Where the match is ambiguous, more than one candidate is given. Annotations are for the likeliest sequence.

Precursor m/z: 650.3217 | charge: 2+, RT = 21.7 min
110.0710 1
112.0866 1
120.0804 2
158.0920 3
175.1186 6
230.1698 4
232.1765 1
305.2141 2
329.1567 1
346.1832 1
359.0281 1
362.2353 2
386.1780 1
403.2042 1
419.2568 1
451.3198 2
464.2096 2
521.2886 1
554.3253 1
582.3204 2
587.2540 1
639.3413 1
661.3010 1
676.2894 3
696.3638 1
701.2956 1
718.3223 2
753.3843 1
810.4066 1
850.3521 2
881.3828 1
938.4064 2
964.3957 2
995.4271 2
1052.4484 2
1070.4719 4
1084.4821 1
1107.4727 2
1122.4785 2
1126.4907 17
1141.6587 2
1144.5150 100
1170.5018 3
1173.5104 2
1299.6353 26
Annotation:
1299.6353,p+
175.1186,y1+
158.0920,y1-NH3+
718.3223,y10+
305.2141,tag ion
938.4064,y12+
582.3204,b3+
362.2353,b1+
701.2956,y10-NH3+
419.2568,b2+
661.3010,y9+
881.3828,y11+
696.3638,b5+
639.3413,b4+
386.1780,y5-NH3+
329.1567,y4-NH3+
403.2042,y5+
810.4066,b7+
554.3253,a3+
753.3843,b6+
112.0866,R-NH3 immonium
587.2540,y8-NH3+
346.1832,y4+
Leading candidate: [+304.2071]-GGYGGGGSGGGGR
How sure: near certain
PTMs: a TMTpro tag on the N-terminus
Theoretical neutral mass: 1298.6288 Da
Mass error: +0.0 ppm
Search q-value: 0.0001
Precursor neutral mass: 1298.629 Da
Order taken from the database: none

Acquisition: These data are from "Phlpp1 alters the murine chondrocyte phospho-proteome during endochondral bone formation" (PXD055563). The specimen is from Mus musculus. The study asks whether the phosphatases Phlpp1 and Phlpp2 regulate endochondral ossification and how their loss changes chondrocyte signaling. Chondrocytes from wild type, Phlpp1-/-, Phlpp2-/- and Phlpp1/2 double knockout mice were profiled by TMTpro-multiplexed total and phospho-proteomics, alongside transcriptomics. Conditions of this sample: material: chondrocytes; extract: total protein (unenriched); fraction: 07. Proteolysis was carried out with trypsin. The mass spectrometer used for acquisition was Orbitrap Fusion Lumos.